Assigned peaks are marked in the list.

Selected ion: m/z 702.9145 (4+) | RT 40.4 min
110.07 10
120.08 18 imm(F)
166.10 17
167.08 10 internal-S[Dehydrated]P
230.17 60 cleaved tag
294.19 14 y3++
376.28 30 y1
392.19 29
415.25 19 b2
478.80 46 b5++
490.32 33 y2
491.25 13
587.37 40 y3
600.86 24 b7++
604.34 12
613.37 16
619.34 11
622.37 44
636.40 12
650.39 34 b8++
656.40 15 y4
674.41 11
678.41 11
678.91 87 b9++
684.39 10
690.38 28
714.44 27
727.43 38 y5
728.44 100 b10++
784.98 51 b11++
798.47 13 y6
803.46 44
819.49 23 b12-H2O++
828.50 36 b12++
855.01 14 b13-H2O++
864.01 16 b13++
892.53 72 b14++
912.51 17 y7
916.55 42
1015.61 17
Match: [TMT6plex]-GQPSK[TMT6plex]PFVGVLSAGINAAS[Dehydrated]PNK[TMT6plex]
Chance of being right: 85%
Other candidates: n/a
PTMs: a TMT 6/10/11-plex tag on the N-terminus, a TMT 6/10/11-plex tag on K5, dehydration on S19 and a TMT 6/10/11-plex tag on K22
Elemental formula: C119[13C]12H213N30[15N]3O34
Calculated mass: 2807.6266 Da
Mass error: +0.8 ppm
Share of listed intensity explained: 70%
Protein match: Maltose/maltodextrin-binding periplasmic protein (malE, P0AEX9)
Protein positions: 278-299
Protein's organism: Escherichia coli
Neutral mass: 2807.629 Da
Order not shown by the fragments: G1-Q2, P3-K5, P6-F7

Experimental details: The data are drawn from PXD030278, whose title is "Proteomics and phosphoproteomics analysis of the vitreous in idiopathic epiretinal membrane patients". The specimen is from Homo sapiens. The sample was digested using trypsin. Run on Orbitrap Exploris 480, fragmented with HCD.